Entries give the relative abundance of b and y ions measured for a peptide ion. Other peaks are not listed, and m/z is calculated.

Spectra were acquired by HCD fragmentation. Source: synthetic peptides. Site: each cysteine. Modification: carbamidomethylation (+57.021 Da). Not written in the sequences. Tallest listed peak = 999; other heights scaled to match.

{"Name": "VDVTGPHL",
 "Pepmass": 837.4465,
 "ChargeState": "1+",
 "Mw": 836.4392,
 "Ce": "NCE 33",
 "MZ": [269.1608, 366.2136, 423.2350, 524.2827, 623.3511, 706.3519, 738.3781],
 "intensity": [519, 999, 899, 839, 639, 400, 130],
 "ion": ["y2", "y3", "y4", "y5", "y6", "b7", "y7"]}

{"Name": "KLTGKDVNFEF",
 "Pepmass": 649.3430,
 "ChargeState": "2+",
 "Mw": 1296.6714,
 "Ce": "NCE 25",
 "MZ": [166.0863, 242.1863, 295.1288, 343.2340, 428.7480, 442.1973, 502.2822, 528.3504, 556.2402, 566.8035, 643.3774, 655.3086, 742.4457, 856.4887, 955.4520, 1003.5571, 1056.4996, 1132.5997, 1169.5837],
 "intensity": [190, 130, 100, 70, 20, 60, 160, 70, 20, 999, 50, 10, 100, 120, 60, 220, 280, 90, 120],
 "ion": ["y1", "b2", "y2", "b3", "b8^2", "y3", "b9^2", "b5", "y4", "b10^2", "b6", "y5", "b7", "b8", "y8", "b9", "y9", "b10", "y10"]}

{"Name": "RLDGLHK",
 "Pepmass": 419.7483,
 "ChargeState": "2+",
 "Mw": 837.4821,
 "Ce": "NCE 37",
 "MZ": [147.1128, 270.1924, 284.1717, 385.2194, 442.2408, 454.2773, 555.3250, 682.3882, 692.3839],
 "intensity": [410, 30, 170, 460, 649, 50, 999, 30, 170],
 "ion": ["y1", "b2", "y2", "b3", "b4", "y4", "b5", "y6", "b6"]}

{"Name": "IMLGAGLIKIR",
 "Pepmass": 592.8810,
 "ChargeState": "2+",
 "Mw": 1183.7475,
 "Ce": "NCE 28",
 "MZ": [175.1190, 245.1318, 288.2030, 350.2474, 358.2159, 385.7660, 414.2767, 415.2374, 416.2980, 470.8188, 486.2745, 529.3820, 536.3390, 543.2960, 642.4661, 656.3800, 699.4875, 769.4641, 770.5247, 827.5461, 940.6302, 1010.6431, 1071.6707],
 "intensity": [90, 639, 50, 10, 70, 40, 230, 40, 90, 999, 50, 110, 480, 50, 60, 50, 340, 40, 160, 759, 939, 30, 70],
 "ion": ["y1", "b2", "y2", "y6^2", "b3", "y7^2", "y8^2", "b4", "y3", "y9^2", "b5", "y4", "y10^2", "b6", "y5", "b7", "y6", "b8", "y7", "y8", "y9", "b10", "y10"]}

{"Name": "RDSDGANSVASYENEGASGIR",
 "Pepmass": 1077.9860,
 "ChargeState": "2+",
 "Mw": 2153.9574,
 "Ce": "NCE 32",
 "MZ": [175.1190, 272.1353, 474.1943, 560.3151, 803.4006, 1060.4653, 1681.7776],
 "intensity": [200, 200, 999, 200, 100, 200, 400],
 "ion": ["y1", "b2", "b4", "y6", "y8", "b11", "y17"]}

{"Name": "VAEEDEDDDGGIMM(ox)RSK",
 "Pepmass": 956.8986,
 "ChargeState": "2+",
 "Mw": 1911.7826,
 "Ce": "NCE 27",
 "MZ": [171.1128, 234.1448, 300.1554, 390.2459, 429.1980, 537.2814, 544.2249, 668.3218, 673.2675, 685.2897, 742.8032, 788.2945, 807.3245, 838.4274, 840.3298, 871.8458, 895.4488, 903.3214, 907.3644, 1010.4758, 1018.3483, 1125.5027, 1240.5297, 1245.4753, 1369.5723, 1484.5992],
 "intensity": [192, 38, 154, 38, 115, 77, 230, 307, 154, 230, 230, 269, 423, 77, 77, 615, 999, 269, 500, 461, 577, 307, 230, 38, 154, 77],
 "ion": ["b2", "y2", "b3", "y3", "b4", "y4", "b5", "y5", "b6", "y12^2", "y13^2", "b7", "y14^2", "y7", "b15^2", "y15^2", "y8", "b8", "y16^2", "y9", "b9", "y10", "y11", "b12", "y12", "y13"]}

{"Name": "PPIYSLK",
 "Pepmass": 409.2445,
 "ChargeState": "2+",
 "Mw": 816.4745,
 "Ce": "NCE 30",
 "MZ": [147.1128, 195.1128, 260.1969, 308.1969, 347.2289, 360.7182, 471.2602, 510.2922, 558.2922, 623.3763, 671.3763, 720.4291],
 "intensity": [330, 30, 80, 90, 190, 490, 90, 430, 210, 230, 50, 999],
 "ion": ["y1", "b2", "y2", "b3", "y3", "y6^2", "b4", "y4", "b5", "y5", "b6", "y6"]}

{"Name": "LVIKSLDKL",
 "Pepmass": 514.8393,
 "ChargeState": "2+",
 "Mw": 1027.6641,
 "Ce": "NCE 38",
 "MZ": [132.1019, 213.1598, 260.1969, 326.2438, 352.2211, 375.2238, 408.7631, 454.3388, 458.2973, 488.3079, 541.3708, 575.3399, 654.4549, 703.4349, 769.4818, 816.5189, 897.5768, 915.5873],
 "intensity": [220, 999, 350, 40, 120, 260, 60, 30, 130, 160, 130, 659, 50, 949, 110, 669, 40, 220],
 "ion": ["y1", "b2", "y2", "b3", "y6^2", "y3", "y7^2", "b4", "y8^2", "y4", "b5", "y5", "b6", "y6", "b7", "y7", "b8", "y8"]}

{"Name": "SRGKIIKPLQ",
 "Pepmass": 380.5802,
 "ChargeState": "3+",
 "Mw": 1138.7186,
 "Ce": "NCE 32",
 "MZ": [147.0764, 260.1605, 271.6741, 301.1619, 328.2161, 357.2133, 392.2636, 429.2568, 440.7900, 485.3082, 497.3320, 542.3409, 598.3923, 655.4250, 783.5200, 896.5928],
 "intensity": [500, 50, 230, 80, 110, 480, 150, 999, 130, 250, 120, 290, 130, 240, 240, 120],
 "ion": ["y1", "y2", "b5^2", "b3", "b6^2", "y3", "b7^2", "b4", "b8^2", "y4", "b9^2", "b5", "y5", "b6", "b7", "y8"]}

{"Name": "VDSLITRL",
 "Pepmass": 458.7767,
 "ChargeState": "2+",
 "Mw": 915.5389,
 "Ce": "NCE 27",
 "MZ": [132.1019, 215.1026, 251.6710, 288.2030, 302.1347, 351.7291, 389.2507, 393.2294, 415.2187, 502.3347, 528.3028, 615.4188, 702.4509, 785.4516, 817.4778],
 "intensity": [20, 440, 10, 40, 180, 10, 350, 20, 40, 759, 10, 210, 999, 20, 569],
 "ion": ["y1", "b2", "y4^2", "y2", "b3", "y6^2", "y3", "b7^2", "b4", "y4", "b5", "y5", "y6", "b7", "y7"]}

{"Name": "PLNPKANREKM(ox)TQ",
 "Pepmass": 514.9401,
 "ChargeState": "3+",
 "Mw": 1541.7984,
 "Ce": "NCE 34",
 "MZ": [147.0764, 211.1441, 248.1241, 325.1870, 395.1595, 446.2616, 497.2427, 510.7829, 523.2545, 561.2902, 574.8304, 609.8166, 648.3481, 666.8381, 698.8719, 723.3801, 922.4411, 993.4782, 1121.5731, 1218.6260],
 "intensity": [290, 709, 180, 470, 40, 20, 50, 20, 30, 170, 70, 999, 50, 619, 50, 280, 50, 140, 30, 20],
 "ion": ["y1", "b2", "y2", "b3", "y3", "b8^2", "y8^2", "b9^2", "y4", "y9^2", "b10^2", "y10^2", "b11^2", "y11^2", "b12^2", "y12^2", "y7", "y8", "y9", "y10"]}

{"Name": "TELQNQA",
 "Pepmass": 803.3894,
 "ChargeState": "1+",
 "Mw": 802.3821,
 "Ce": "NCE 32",
 "MZ": [218.1135, 231.0975, 332.1565, 344.1816, 460.2150, 472.2402, 586.2831, 714.3417],
 "intensity": [90, 999, 410, 390, 150, 170, 210, 130],
 "ion": ["y2", "b2", "y3", "b3", "y4", "b4", "b5", "b6"]}

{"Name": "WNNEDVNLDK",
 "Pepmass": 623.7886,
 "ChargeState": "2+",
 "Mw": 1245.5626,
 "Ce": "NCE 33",
 "MZ": [147.1128, 262.1397, 301.1295, 375.2238, 489.2667, 588.3351, 703.3621, 832.4047, 946.4476, 1060.4906],
 "intensity": [999, 490, 340, 290, 589, 539, 460, 180, 599, 539],
 "ion": ["y1", "y2", "b2", "y3", "y4", "y5", "y6", "y7", "y8", "y9"]}

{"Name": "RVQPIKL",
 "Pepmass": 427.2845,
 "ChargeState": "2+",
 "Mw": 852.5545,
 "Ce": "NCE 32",
 "MZ": [132.1019, 241.1477, 256.1768, 260.1969, 384.2354, 470.3337, 481.2881, 594.3722, 722.4672],
 "intensity": [50, 10, 70, 250, 999, 10, 70, 669, 90],
 "ion": ["y1", "b4^2", "b2", "y2", "b3", "y4", "b4", "b5", "b6"]}